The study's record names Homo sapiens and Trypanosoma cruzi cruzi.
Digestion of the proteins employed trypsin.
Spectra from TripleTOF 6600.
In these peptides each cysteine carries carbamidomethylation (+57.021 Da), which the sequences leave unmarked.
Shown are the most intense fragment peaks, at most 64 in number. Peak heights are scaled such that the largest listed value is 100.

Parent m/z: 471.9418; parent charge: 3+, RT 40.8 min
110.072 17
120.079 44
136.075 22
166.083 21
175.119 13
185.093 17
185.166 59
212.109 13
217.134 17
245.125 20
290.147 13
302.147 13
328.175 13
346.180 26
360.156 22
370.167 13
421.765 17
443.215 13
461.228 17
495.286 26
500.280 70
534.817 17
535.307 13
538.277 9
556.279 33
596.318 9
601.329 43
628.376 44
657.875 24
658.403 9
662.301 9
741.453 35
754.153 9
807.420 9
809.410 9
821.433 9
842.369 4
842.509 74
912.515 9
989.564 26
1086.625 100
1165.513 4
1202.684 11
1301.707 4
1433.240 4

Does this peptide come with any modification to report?
Negative.

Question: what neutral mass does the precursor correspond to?
1412.804 Da, the result of (m/z minus 1.00728) times 3.

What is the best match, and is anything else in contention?
- VLDPFTIKPLDR	secure

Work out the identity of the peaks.
imm(F) (120.079), y1 (175.119), a2 (185.166), y2 (290.147), int(DPF) (360.156), y7++ (421.765), y8++ (495.286), y4 (500.280), y9-H2O++ (534.817), y9-NH3++ (535.307), y10++ (601.329), y5 (628.376), y11++ (657.875), y6 (741.453), y7 (842.509), y8 (989.564), y9 (1086.625)

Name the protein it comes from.
Transketolase (TKT, P29401, Homo sapiens), residues 531 to 542.

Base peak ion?
Ion: y9. m/z: 1086.625. Corresponds to the last 9 residues (PFTIKPLDR), charge 1+.